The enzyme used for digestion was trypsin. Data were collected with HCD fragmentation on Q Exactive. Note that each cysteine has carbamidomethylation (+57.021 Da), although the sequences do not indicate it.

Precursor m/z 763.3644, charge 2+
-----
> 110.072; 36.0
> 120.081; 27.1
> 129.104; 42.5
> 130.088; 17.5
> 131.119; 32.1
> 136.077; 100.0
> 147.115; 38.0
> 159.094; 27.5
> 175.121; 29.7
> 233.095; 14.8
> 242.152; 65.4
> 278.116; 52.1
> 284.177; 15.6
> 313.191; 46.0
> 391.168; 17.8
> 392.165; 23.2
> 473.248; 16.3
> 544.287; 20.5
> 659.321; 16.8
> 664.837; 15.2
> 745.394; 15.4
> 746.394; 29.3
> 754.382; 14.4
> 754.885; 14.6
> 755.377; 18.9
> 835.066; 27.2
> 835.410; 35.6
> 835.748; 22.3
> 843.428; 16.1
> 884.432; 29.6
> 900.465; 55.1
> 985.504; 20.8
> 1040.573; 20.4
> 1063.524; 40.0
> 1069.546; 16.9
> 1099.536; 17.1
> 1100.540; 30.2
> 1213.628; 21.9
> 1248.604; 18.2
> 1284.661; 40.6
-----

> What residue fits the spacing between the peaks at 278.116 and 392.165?
A difference of 114.049 is observed; it matches asparagine (N), residue mass 114.043.

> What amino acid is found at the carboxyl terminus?
Lysine [K].

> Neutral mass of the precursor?
Computed: 1524.714 Da. Method: (m/z − 1.00728) × 2.

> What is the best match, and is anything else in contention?
  YNNAYGALDAYYK, very high, 99%

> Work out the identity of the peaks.
129.104 (y_1-H2O+), 130.088 (y_1-NH3+), 136.077 (immonium Y), 147.115 (y_1+), 242.152 (int. GAL), 278.116 (b_2+), 392.165 (b_3+), 473.248 (y_3+), 544.287 (y_4+), 659.321 (y_5+), 754.382 (y_6-H2O+), 755.377 (y_6-NH3+), 843.428 (y_7+), 900.465 (y_8+), 1063.524 (y_9+), 1248.604 (y_11+)

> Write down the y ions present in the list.
y1, y3, y4, y5, y7, y8, y9 and y11.

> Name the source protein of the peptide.
RNA-binding protein 4 (RBM4, Q9BWF3), residues 211 to 223.

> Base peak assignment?
Assignment for m/z 136.077: immonium Y, i.e. the immonium ion of tyrosine.

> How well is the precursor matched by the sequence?
The deviation from the calculated m/z of 763.3515 is +16.9 ppm.